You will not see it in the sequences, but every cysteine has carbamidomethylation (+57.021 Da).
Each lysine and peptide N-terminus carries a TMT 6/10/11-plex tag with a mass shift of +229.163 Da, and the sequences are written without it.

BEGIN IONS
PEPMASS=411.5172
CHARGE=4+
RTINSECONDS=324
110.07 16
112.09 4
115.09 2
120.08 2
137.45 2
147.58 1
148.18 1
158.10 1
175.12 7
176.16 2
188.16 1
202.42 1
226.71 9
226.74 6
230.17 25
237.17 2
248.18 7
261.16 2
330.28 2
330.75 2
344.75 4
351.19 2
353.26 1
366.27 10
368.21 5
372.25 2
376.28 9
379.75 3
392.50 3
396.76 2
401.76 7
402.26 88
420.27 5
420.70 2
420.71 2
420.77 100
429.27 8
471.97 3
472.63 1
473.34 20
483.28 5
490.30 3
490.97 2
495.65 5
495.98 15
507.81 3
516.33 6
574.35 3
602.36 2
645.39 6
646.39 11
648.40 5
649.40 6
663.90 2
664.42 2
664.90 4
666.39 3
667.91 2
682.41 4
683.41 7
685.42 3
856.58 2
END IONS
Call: TKDPNRPK - secure
Mods: only the fixed ones | Calculated mass: 1642.0135 Da | Matched intensity: 56% | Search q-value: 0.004 | Neutral mass: 1642.040 Da | Residues the ladder does not order: T1-K2
Ions assigned: 376.28 = y_1, 473.34 = y_2, 237.17 = y_2 2+, 372.25 = y_4 2+, 420.77 = y_5 2+, 344.75 = b_2 2+, 402.26 = b_3 2+, 507.81 = b_5 2+, 648.40 = y_7-NH3 2+, 368.21 = internal PNR, 112.09 = imm(R-NH3), 230.17 = cleaved tag

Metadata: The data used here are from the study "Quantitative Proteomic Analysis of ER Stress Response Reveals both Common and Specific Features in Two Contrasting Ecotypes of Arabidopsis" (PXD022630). Organism: Arabidopsis thaliana. The study compares the proteome response to endoplasmic reticulum stress, induced by tunicamycin, in seedlings of two Arabidopsis ecotypes (Col and Ler) differing in stress sensitivity, with a bzip28 bzip60 double mutant in the Col background as a further control. Untreated and treated seedlings were analysed in three biological replicates using TMT isobaric labelling, so each run holds a mix of conditions. The sample: material: whole seedlings. Cleavage enzyme: trypsin. The measurements used Q Exactive as the mass spectrometer and HCD for fragmentation.